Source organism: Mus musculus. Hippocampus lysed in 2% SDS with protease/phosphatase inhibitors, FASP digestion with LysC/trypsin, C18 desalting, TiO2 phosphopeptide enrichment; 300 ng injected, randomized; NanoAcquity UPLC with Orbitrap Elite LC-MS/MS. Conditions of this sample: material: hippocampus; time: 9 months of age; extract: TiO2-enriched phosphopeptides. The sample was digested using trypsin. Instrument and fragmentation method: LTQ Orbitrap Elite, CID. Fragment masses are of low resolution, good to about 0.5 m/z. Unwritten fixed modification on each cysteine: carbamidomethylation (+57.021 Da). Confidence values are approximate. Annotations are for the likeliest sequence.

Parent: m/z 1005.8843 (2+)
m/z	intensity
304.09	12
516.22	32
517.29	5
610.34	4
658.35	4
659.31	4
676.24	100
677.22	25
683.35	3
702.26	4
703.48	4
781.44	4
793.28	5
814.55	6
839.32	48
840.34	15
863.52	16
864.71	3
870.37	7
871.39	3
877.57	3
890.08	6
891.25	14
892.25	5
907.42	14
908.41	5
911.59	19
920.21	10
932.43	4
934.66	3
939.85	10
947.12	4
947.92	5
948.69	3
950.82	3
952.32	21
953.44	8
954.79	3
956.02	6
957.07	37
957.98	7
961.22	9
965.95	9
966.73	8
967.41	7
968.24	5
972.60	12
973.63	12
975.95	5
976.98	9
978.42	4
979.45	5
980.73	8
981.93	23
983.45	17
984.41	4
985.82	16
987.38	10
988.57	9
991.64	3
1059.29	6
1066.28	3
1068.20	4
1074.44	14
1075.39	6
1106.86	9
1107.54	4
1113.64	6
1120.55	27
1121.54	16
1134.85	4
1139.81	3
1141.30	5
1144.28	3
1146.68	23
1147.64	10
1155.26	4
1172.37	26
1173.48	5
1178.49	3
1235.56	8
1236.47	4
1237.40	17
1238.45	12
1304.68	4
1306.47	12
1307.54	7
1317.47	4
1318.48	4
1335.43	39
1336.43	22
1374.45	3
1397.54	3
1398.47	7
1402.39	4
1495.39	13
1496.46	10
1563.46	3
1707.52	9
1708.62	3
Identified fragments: {"y2+ +ER": 304.09, "y4+ +PD": 516.22, "y5+ +C": 676.24, "y6+ +Y": 839.32, "y7+ +L": 952.32, "y9+ +PA": 1120.55, "y10+ +D": 1235.56, "y13++ +YCS[Phospho]": 863.52, "b7+": 891.25, "b9+ +PA": 1059.29, "b10+ +L": 1172.37, "b11+ +Y": 1335.43, "b12+ +C": 1495.39, "b14+ +PD": 1707.52, "y11-H3PO4+": 1304.68, "b7-H3PO4+": 793.28, "b9-H3PO4+": 961.22, "b10-H3PO4+": 1074.44, "b11-H3PO4+": 1237.40, "b11-H2O+": 1317.47, "b12-H3PO4+": 1397.54, "precursor-H3PO4++": 957.07, "y4+ M+1": 517.29, "y5+ M+1": 677.22, "y6+ M+1": 840.34, "b7+ M+1": 892.25, "y7+ M+1": 953.44, "b10-H3PO4+ M+1": 1075.39, "y9+ M+1": 1121.54, "b10+ M+1": 1173.48, "y10+ M+1": 1236.47, "b11-H3PO4+ M+1": 1238.45, "b11+ M+1": 1336.43, "b12+ M+1": 1496.46}
Best candidate: GDIYCS[Phospho]DPALYCPDER
Match probability: 0.99
Next best: -
Modifications: phosphorylation on S6
Chemical formula: C81H120N21O33PS2
Calculated mass: 2009.7536 Da
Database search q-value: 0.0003
Organism: Mus musculus
Precursor neutral mass: 2009.754 Da
Stretches of unproven order: G1-I3, Y4-S6, P8-A9, P13-D14, E15-R16